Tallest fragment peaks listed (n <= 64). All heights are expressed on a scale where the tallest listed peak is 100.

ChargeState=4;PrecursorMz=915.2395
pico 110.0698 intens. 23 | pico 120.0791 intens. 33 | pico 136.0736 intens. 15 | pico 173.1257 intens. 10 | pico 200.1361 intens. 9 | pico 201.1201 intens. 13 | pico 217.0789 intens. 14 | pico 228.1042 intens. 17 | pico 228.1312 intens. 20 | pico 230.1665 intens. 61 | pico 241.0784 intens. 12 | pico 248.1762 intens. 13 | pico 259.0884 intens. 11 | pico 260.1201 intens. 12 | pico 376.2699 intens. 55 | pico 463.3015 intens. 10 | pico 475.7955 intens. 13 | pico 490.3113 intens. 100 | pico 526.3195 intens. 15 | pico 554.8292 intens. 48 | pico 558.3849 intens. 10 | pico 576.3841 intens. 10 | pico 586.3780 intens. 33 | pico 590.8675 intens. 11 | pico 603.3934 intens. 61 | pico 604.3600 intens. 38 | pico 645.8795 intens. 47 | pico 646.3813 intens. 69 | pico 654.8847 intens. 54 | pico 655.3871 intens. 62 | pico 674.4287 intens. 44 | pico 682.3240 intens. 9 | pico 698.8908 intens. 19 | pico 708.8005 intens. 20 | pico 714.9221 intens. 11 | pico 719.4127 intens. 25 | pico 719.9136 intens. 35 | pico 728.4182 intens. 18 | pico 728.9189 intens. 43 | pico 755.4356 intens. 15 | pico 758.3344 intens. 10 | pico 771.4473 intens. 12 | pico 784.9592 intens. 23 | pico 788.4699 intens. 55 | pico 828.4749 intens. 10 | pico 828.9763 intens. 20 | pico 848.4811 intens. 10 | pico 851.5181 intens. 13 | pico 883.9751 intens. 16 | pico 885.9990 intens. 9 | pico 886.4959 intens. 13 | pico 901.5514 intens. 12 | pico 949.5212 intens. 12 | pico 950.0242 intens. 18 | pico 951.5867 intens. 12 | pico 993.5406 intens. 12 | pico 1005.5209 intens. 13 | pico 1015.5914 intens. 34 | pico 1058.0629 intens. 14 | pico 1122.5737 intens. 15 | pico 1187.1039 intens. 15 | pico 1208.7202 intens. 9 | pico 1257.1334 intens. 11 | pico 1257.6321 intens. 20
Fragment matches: 376.2699 [y1 +K(tmt)] | 490.3113 [y2 +N] | 603.3934 [y3 +I] | 674.4287 [y4 +A] | 788.4699 [y5 +N] | 901.5514 [y6 +L] | 1015.5914 [y7 +N] | 586.3780 [b3 +(tmt)-RTV] | 851.5181 [b6 +PPA] | 475.7955 [b7++ +V] | 526.3195 [b8++ +T] | 554.8292 [b9++ +G] | 604.3600 [b10++ +V] | 654.8847 [b11++ +T] | 728.4182 [b12++ +F] | 784.9592 [b13++ +L] | 828.4749 [b14++ +S] | 949.5212 [b17++ +GGQ] | 771.4473 [y5-NH3] | 645.8795 [b11-H2O++] | 719.4127 [b12-H2O++] | 558.3849 [a3] | 173.1257 [internal-TV-CO] | 200.1361 [internal-IN-CO] | 201.1201 [internal-TV] | 217.0789 [internal-SE] | 228.1312 [internal-IN] | 241.0784 [internal-EE-H2O] | 259.0884 [internal-EE] | 120.0791 [F immonium] | 230.1665 [whole tag] | 646.3813 [b11-H2O++ isotope] | 655.3871 [b11++ isotope] | 719.9136 [b12-H2O++ isotope] | 950.0242 [b17++ isotope]
Call: (tmt)-RTVPPAVTGVTFLSGGQSEEEASINLNAINK(tmt) (prob. 0.99)
Error: -13.4 ppm
Share of listed intensity explained: 72%
Backbone bonds with an ion: 18 of 30
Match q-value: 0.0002

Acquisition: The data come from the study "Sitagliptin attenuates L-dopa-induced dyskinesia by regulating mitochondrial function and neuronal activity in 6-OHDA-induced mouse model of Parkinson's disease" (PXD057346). Origin (species): Mus musculus. Sample details: run type: fraction series; material: striatum; mixed conditions: vehicle + L-dopa and sitagliptin + L-dopa; fraction: fraction 11. Cleaved with trypsin. For these measurements the instrument was Orbitrap Exploris 240 and fragmentation was done by HCD.